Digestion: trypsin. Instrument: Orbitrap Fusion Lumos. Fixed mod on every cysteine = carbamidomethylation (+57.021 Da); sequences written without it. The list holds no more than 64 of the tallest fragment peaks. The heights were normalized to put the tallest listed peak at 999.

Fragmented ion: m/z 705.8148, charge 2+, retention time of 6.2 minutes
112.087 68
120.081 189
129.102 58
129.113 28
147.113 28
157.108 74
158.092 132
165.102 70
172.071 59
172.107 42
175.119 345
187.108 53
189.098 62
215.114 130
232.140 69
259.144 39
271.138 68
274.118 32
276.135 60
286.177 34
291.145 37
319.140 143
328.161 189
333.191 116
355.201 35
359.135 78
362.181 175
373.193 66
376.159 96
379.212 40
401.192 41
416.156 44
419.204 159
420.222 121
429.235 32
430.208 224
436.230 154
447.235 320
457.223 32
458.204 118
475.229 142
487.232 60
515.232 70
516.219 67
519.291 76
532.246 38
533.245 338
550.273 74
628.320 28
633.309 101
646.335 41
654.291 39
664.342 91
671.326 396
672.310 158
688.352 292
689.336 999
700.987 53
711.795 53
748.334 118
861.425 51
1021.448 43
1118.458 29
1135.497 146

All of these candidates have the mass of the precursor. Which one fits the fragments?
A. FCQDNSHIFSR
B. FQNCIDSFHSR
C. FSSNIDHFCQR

B: FQNCIDSFHSR. The b and y ions that match come to 1 for A, 7 for B and 1 for C.

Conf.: firm, 99%
Fragment annotation: 175.119 [y1] | 633.309 [y5] | 748.334 [y6] | 861.425 [y7] | 1021.448 [y8] | 1135.497 [y9] | 276.135 [b2] | 157.108 [y1-H2O] | 158.092 [y1-NH3] | 1118.458 [y9-NH3] | 362.181 [a3] | 112.087 [Imm-R-NH3] | 120.081 [Imm-F] | 129.113 [Imm-R]